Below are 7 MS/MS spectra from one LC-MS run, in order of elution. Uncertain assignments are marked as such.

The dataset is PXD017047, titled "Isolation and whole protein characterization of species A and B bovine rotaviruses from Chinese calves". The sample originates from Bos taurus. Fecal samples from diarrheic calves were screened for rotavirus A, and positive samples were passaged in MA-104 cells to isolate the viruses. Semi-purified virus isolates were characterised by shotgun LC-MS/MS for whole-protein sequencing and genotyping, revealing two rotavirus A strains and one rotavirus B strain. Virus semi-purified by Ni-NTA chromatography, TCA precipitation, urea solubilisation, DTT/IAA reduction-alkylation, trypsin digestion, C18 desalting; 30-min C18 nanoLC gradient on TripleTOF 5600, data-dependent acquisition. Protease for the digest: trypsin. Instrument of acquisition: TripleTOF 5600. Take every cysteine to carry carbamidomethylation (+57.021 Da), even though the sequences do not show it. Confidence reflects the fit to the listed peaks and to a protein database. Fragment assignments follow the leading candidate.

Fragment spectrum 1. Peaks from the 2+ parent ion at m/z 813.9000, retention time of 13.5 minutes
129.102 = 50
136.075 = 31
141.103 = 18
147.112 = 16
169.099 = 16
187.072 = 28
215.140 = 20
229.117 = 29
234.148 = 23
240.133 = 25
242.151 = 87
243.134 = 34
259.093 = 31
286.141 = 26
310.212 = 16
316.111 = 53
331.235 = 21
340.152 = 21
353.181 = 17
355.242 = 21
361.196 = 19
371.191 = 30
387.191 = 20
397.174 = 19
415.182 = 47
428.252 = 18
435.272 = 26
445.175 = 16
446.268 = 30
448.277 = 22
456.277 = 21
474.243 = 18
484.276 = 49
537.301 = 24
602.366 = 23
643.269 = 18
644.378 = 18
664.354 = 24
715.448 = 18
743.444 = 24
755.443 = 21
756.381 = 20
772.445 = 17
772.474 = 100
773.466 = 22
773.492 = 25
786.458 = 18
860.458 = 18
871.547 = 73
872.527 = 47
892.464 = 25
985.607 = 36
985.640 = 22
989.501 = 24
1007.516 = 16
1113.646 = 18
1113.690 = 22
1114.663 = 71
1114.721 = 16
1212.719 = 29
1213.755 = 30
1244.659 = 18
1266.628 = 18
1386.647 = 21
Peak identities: [(242.151, "b2"), (129.102, "y1-H2O"), (136.075, "immonium Y"), (892.464, "y8"), (664.354, "y6"), (234.148, "y2"), (448.277, "y4"), (340.152, "b3-NH3"), (147.112, "y1")]
Proposed sequence: LQDTYNLDTDTISK - moderate, 70%

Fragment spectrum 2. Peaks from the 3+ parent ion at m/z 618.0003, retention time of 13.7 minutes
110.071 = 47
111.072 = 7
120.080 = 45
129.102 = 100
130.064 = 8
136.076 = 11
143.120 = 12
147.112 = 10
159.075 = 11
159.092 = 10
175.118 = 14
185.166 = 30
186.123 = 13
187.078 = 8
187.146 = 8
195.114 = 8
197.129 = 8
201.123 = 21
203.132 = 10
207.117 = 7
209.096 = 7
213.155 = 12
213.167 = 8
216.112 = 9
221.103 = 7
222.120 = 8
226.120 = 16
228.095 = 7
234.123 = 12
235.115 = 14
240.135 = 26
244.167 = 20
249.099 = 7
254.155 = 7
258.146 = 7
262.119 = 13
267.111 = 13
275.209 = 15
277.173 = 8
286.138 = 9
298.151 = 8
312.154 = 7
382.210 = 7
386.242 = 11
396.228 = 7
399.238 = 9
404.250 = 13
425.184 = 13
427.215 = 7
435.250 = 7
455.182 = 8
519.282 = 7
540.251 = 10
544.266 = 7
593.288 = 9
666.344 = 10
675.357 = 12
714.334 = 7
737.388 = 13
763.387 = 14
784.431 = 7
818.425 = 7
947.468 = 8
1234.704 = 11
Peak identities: [(129.102, "y1-H2O"), (120.080, "immonium F"), (185.166, "a2"), (275.209, "y2"), (737.388, "y6"), (404.250, "y3"), (386.242, "y3-H2O"), (666.344, "y5"), (147.112, "y1"), (399.238, "int VGKN"), (947.468, "y8-H2O"), (519.282, "y4"), (818.425, "y7-H2O"), (435.250, "b8-H2O++")]
Proposed sequence: VLVGKNFEEVAFDEKK - strong, 90%
Error: +0.7 ppm
Explained intensity: 34%
Protein match: Protein disulfide-isomerase (P4HB, P05307)
Taxon: Bos taurus
Residues the ladder does not order: V1-V10

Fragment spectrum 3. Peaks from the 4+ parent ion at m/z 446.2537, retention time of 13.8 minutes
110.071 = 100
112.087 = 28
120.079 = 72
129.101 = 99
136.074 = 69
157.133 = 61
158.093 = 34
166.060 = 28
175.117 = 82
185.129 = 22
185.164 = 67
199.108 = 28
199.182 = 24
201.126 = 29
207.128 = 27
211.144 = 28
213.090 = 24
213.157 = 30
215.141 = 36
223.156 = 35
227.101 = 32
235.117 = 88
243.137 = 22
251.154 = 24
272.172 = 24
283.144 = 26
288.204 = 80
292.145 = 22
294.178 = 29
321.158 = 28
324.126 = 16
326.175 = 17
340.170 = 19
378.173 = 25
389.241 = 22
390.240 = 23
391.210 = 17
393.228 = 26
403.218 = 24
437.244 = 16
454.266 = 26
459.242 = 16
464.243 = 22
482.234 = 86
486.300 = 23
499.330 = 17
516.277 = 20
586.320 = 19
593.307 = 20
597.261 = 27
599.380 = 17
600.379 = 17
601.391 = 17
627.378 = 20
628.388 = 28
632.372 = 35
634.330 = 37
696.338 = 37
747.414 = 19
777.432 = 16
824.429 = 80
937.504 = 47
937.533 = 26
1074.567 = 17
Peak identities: [(110.071, "immonium H"), (482.234, "y4"), (175.117, "y1"), (824.429, "y7"), (136.074, "immonium Y"), (185.164, "a2"), (937.504, "y8"), (696.338, "y6"), (158.093, "y1-NH3"), (213.157, "b2"), (112.087, "immonium R-NH3"), (321.158, "y2-NH3"), (597.261, "y5"), (378.173, "y3-NH3"), (586.320, "y10++"), (1074.567, "y9"), (391.210, "y10+++")]
Proposed sequence: LVAIVDPHIKVDSGYR - very strong, 99%
Error: +1.2 ppm
Explained intensity: 36%
Protein match: Neutral alpha-glucosidase AB (GANAB, F1N6Y1)
Taxon: Bos taurus
Residues the ladder does not order: L1-V2, A3-D6, S13-Y15

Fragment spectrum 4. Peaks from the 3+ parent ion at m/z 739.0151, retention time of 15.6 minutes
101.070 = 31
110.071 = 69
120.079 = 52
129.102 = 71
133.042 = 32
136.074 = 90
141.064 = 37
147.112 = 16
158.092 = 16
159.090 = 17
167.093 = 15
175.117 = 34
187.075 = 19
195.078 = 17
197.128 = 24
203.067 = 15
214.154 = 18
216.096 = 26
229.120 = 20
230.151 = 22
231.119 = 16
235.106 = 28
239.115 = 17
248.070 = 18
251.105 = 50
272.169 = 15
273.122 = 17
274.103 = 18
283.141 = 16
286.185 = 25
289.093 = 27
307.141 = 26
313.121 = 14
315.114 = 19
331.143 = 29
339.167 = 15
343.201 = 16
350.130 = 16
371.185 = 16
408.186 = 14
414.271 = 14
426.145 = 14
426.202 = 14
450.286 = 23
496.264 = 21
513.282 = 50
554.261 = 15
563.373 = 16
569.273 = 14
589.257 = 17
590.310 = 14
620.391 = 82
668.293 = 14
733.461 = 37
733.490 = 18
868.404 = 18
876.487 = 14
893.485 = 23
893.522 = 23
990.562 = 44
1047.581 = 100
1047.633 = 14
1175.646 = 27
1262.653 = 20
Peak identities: [(1047.581, "y9"), (136.074, "immonium Y"), (620.391, "y5"), (120.079, "immonium F"), (990.562, "y8"), (733.461, "y6"), (175.117, "y1"), (133.042, "immonium C(cam)"), (331.143, "int CLG"), (1175.646, "y10"), (286.185, "y2-NH3"), (450.286, "y3"), (893.485, "y7"), (1262.653, "y11"), (315.114, "int GPC"), (274.103, "b3"), (273.122, "int SQG"), (158.092, "y1-NH3"), (563.373, "y4"), (283.141, "int QGP"), (876.487, "y7-NH3")]
Proposed sequence: ADSCQLDYSQGPCLGLFKR - very strong, 99%
Error: +1.7 ppm
Explained intensity: 43%
Residues the ladder does not order: A1-S3, C4-Y8, F17-K18

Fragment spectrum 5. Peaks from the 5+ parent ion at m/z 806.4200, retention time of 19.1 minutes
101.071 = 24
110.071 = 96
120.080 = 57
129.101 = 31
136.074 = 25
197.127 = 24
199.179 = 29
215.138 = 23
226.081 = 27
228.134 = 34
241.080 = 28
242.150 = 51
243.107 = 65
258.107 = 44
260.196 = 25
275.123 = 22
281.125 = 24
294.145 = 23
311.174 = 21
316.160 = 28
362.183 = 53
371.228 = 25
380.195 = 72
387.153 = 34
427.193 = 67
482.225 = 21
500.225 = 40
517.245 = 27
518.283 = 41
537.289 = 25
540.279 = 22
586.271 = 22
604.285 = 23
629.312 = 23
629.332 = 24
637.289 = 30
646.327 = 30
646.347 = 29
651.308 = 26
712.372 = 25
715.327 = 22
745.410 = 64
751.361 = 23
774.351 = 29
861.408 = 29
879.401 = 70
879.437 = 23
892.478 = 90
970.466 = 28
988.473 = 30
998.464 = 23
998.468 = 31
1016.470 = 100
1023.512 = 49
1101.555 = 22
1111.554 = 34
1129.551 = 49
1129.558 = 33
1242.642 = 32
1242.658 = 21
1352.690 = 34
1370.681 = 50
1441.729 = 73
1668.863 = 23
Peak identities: [(1016.470, "b8"), (110.071, "immonium H"), (892.478, "y7"), (1441.729, "b12"), (380.195, "b3"), (879.401, "b7"), (427.193, "int NQPS"), (243.107, "int NQ"), (745.410, "y6"), (120.080, "immonium F"), (362.183, "b3-H2O"), (242.150, "int LQ"), (1370.681, "b11"), (1129.551, "b9"), (1023.512, "y8"), (258.107, "int QE"), (518.283, "y4"), (500.225, "b8-NH3++"), (1111.554, "b9-H2O"), (387.153, "int QEE"), (1352.690, "b11-H2O"), (228.134, "int LN"), (1242.642, "b10"), (129.101, "y1-H2O"), (988.473, "a8"), (646.347, "y5"), (861.408, "b7-H2O"), (517.245, "b4"), (260.196, "y2"), (371.228, "y3-H2O"), (712.372, "b12-H2O++"), (101.071, "immonium Q"), (1668.863, "b14"), (215.138, "a2"), (629.312, "y5-NH3"), (751.361, "b6"), (998.464, "b8-H2O"), (604.285, "b5"), (586.271, "b5-H2O"), (540.279, "int PSNQL"), (275.123, "int HH"), (1101.555, "a9")]
Proposed sequence: EIHHSFQHLLQALNQPSNQLQLSVGNAMFVQEELK - very strong, 99%
Error: +6.5 ppm
Explained intensity: 76%
Residues the ladder does not order: E1-H3, L13-N14, Q15-A27, L34-K35

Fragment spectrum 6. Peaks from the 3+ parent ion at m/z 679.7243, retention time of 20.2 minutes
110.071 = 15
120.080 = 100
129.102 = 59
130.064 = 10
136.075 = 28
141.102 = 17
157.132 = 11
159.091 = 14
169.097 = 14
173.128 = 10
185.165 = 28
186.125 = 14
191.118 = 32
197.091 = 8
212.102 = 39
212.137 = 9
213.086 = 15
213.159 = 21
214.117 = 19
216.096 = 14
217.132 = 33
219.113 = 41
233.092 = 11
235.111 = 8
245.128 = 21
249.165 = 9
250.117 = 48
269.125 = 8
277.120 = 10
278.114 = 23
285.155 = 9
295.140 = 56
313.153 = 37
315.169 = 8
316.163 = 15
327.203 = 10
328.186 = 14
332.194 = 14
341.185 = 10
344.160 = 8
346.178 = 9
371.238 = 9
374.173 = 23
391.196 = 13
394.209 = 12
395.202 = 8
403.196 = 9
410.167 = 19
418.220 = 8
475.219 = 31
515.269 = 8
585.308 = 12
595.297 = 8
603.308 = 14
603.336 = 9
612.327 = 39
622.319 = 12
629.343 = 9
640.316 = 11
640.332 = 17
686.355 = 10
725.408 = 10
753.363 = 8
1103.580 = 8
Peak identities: [(612.327, "y5"), (159.091, "immonium W"), (725.408, "y6"), (603.336, "y10-NH3++"), (595.297, "y5-NH3"), (515.269, "y4"), (418.220, "y3")]
Proposed sequence: TLLKTEEWVLVLPPWGR - strong, 90%
Error: +2.5 ppm
Explained intensity: 8%
Residues the ladder does not order: T1-V11, W15-R17

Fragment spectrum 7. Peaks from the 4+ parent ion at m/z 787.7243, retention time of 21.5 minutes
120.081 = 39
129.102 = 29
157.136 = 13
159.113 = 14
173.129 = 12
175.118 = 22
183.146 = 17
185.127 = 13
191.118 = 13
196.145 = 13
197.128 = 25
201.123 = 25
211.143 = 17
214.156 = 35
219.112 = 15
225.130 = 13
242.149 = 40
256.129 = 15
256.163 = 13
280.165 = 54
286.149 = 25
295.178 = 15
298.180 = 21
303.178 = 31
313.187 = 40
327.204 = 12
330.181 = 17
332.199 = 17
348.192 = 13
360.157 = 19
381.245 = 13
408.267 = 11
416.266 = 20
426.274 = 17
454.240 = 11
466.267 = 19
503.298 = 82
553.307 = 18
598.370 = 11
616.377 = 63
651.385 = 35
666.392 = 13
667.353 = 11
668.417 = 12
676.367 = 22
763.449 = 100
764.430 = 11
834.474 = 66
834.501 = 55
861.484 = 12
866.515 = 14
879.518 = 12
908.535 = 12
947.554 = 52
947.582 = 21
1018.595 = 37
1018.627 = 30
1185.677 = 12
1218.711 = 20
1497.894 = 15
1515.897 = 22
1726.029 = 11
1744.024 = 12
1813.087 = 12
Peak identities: [(763.449, "y7"), (503.298, "y5"), (834.474, "y8"), (616.377, "y6"), (947.554, "y9"), (242.149, "b2"), (313.187, "b3"), (120.081, "immonium F"), (1018.595, "y10"), (214.156, "a2"), (651.385, "b6-NH3"), (303.178, "y3"), (201.123, "int LS"), (286.149, "y3-NH3"), (175.118, "y1"), (1515.897, "b14-H2O"), (1218.711, "y12"), (416.266, "y4"), (553.307, "int PNKNV"), (211.143, "int PL"), (330.181, "int FLS-H2O"), (426.274, "b4"), (332.199, "int LAF"), (295.178, "b3-H2O"), (219.112, "int AF"), (256.163, "int ALA"), (191.118, "int AF-CO"), (666.392, "int PNKNVI"), (348.192, "int FLS"), (185.127, "int LA"), (668.417, "b6"), (879.518, "b8"), (1744.024, "b16"), (327.204, "int NVI"), (173.129, "int LS-CO"), (861.484, "b8-H2O"), (1813.087, "b17-H2O"), (408.267, "b4-H2O"), (454.240, "int KNPN"), (1726.029, "b16-H2O"), (598.370, "y6-H2O")]
Proposed sequence: QLALKNPNKNVILSPLSVSIALAFLSLGAR - very strong, 99%
Error: +4.4 ppm
Explained intensity: 69%
Residues the ladder does not order: Q1-L2, K5-N6, P7-N8, K9-L16, S17-V18, S19-I20, G28-A29